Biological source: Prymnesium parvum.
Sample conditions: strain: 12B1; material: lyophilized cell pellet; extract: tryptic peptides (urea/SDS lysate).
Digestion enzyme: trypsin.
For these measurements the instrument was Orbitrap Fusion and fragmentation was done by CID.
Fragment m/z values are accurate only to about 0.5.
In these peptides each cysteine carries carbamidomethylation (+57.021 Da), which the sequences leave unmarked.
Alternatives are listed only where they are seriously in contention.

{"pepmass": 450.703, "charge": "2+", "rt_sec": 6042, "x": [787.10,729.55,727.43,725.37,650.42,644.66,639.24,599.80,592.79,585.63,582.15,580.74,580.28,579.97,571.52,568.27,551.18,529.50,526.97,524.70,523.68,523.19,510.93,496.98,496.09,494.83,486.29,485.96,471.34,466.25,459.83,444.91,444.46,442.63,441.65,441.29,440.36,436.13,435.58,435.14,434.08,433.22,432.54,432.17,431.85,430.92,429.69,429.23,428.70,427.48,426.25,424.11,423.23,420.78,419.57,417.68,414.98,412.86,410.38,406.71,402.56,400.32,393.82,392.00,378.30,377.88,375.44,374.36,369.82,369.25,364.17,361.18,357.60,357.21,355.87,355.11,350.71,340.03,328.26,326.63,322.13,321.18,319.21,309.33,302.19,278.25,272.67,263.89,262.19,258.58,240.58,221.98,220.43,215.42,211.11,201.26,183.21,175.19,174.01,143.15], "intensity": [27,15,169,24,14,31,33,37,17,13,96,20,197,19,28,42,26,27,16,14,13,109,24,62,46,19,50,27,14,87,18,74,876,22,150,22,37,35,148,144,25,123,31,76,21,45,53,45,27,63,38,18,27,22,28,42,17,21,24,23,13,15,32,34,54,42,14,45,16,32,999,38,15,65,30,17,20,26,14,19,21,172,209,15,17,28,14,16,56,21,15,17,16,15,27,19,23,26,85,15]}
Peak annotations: y2 262.19; y3 319.21; y4 466.25; y5 523.19; y6 580.28; y7 727.43; y7++ 364.17; b1 174.01; b2 321.18; b3 378.30; b4 435.14; b5 582.15; b6 639.24; parent-H2O++ 441.65
Peptide: (ac)-MFGGFGSR [0.99]
Molecular formula: C40H57N11O11S; Share of listed intensity explained: 43%; Bond coverage: 6 of 7; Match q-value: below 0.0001; From protein: Ubiquitin fusion degradation protein 1 (AB1Y20_009766, A0AB34K5A0); Species: Prymnesium parvum; Neutral mass: 899.391 Da; Stretches of unproven order: S7-R8